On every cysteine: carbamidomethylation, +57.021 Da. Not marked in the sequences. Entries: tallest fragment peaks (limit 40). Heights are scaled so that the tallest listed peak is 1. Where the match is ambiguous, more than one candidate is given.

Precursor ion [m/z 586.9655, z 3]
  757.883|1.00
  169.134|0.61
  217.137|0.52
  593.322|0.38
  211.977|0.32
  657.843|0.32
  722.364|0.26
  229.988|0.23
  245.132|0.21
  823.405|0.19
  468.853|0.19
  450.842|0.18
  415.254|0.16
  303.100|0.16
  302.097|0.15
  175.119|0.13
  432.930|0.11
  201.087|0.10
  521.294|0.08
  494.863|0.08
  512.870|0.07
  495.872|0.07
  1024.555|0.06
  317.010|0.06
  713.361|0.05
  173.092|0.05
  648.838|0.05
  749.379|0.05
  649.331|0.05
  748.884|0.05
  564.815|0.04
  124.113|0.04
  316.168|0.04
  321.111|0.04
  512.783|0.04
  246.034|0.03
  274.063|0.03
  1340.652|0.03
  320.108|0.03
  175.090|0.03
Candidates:
* LMAEEGSPDANRTIVR 0.99
Modified residues: none; Calculated monoisotopic mass: 1757.8730 Da; Precursor mass error: +0.9 ppm; Share of listed intensity explained: 61%; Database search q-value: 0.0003; Stretches of unproven order: P8-D9, A10-V15
Explained peaks: y1 +R = 175.119 | y7^2+ = 415.254 | y9^2+ +PD = 521.294 | y10^2+ +S = 564.815 | y11^2+ +G = 593.322 | y12^2+ +E = 657.843 | y13^2+ +E = 722.364 | y14^2+ +A = 757.883 | y15^2+ +M = 823.405 | b2 +LM = 245.132 | b3 +A = 316.168 | y9-NH3 = 1024.555 | y9-NH3^2+ = 512.783 | y12-H2O^2+ = 648.838 | y12-NH3^2+ = 649.331 | y13-H2O^2+ = 713.361 | y14-H2O^2+ = 748.884 | a2 = 217.137 | internal AE-CO = 173.092 | internal AE = 201.087 | y14-H2O^2+ isotope = 749.379

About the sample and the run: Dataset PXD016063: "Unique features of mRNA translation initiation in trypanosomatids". Organisms in this study: Leishmania tarentolae and Trypanosoma cruzi strain CL Brener. enzyme=trypsin. Acquisition was done on Q Exactive.